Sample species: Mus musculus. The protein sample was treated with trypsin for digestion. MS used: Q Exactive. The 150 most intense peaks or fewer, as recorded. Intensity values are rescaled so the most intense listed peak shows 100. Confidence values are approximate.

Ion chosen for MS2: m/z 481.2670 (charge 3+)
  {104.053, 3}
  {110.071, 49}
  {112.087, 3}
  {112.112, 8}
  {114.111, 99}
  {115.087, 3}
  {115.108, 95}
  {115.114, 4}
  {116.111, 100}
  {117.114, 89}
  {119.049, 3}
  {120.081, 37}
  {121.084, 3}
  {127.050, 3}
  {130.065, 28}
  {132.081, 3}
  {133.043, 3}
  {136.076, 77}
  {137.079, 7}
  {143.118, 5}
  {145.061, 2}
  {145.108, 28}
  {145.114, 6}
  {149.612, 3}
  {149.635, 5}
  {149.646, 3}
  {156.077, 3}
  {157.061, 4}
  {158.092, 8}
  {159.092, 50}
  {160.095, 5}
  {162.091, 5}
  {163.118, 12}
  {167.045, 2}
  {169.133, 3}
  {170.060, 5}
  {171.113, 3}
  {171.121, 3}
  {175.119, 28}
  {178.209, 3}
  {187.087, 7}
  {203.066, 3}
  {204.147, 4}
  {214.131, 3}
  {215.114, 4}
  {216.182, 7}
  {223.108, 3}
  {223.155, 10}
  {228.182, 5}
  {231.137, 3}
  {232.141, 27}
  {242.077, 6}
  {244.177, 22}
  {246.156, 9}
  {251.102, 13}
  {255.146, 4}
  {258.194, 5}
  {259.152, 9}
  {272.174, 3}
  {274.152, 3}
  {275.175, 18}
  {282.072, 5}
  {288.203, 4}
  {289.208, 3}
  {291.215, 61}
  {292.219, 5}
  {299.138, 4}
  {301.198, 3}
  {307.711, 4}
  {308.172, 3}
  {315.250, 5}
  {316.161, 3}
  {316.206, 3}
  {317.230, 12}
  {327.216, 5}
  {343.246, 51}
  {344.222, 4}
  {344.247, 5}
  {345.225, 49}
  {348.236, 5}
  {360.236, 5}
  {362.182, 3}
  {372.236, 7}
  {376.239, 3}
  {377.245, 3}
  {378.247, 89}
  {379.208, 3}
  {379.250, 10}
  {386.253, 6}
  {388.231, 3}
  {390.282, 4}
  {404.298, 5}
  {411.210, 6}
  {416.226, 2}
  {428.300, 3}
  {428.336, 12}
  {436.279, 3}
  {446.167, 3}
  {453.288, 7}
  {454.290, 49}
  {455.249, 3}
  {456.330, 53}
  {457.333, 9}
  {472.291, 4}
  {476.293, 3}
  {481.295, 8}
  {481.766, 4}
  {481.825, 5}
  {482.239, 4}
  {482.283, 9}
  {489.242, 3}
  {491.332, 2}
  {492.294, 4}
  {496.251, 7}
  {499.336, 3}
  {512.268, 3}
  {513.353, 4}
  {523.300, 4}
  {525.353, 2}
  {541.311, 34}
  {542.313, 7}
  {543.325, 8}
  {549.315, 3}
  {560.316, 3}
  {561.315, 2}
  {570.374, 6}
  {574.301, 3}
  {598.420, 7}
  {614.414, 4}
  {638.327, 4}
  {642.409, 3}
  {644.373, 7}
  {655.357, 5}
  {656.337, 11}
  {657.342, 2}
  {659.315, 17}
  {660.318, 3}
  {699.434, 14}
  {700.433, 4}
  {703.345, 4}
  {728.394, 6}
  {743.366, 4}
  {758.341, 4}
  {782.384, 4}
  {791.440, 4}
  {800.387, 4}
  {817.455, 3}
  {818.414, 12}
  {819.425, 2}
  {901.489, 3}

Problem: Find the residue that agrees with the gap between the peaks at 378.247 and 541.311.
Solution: The distance between the peaks is 163.064, which fits the residue mass of tyrosine (Y), 163.063.

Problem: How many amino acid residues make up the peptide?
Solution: Its length is 10 residues.

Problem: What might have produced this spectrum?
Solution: (itraq4)-VVLWGSDYSK(itraq4)
Assignment confidence: 0.99

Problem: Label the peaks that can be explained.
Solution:
- reporter, 114.111
- reporter, 115.108
- reporter, 115.114
- reporter, 116.111
- reporter, 117.114
- GS-H2O internal, 127.050
- Y immonium, 136.076
- Y immonium iso1, 137.079
- GS internal, 145.061
- cleaved tag, 145.108
- W immonium, 159.092
- W immonium iso1, 160.095
- SD internal, 203.066
- a1, 216.182
- YS-CO internal, 223.108
- b1, 244.177
- YS internal, 251.102
- y1, 291.215
- y1 iso1, 292.219
- a2, 315.250
- b2, 343.246
- b2 iso1, 344.247
- y2-H2O, 360.236
- y2, 378.247
- y2 iso1, 379.250
- a3, 428.336
- WGSD internal, 446.167
- b3, 456.330
- b3 iso1, 457.333
- y3-H2O, 523.300
- y3, 541.311
- y3 iso1, 542.313
- a4, 614.414
- y4-H2O, 638.327
- b4, 642.409
- y4, 656.337
- y4 iso1, 657.342
- b5, 699.434
- b5 iso1, 700.433
- y5, 743.366
- y6-H2O, 782.384
- y6, 800.387
- b7, 901.489